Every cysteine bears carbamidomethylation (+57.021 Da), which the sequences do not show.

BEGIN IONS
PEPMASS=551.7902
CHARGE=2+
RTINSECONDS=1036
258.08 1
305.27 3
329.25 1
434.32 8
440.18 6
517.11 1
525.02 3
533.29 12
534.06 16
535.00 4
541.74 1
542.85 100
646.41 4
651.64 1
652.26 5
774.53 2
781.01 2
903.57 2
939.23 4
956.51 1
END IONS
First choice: QAEQIVEGTK
Confidence in the match: 99%
Chemical formula: C46H79N13O18
Mass error: -0.7 ppm
Share of listed intensity explained: 79%
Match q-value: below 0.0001
Precursor neutral mass: 1101.566 Da
Stretches of unproven order: Q1-E3, G8-K10
Ion assignments: precursor-H2O^2 542.85; y5 533.29; y4 434.32; b4-NH3 440.18; b6-NH3 652.26; y6 646.41; y3 305.27; b3 329.25

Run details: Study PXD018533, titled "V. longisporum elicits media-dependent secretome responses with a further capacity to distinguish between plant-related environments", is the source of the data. Sample species: Verticillium longisporum. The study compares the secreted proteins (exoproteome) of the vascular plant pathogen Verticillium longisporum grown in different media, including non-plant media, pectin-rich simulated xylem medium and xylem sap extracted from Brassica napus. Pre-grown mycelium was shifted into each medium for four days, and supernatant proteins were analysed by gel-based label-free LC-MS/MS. Sample details: strain: Vl43; material: culture supernatant (exoproteome); medium: simulated xylem medium; time: 4 days in test medium after 4 days pre-culture. Peptides were generated by digestion with trypsin. Instrument used: LTQ Orbitrap Velos. Fragmentation used: CID. Fragment m/z values are accurate only to about 0.5.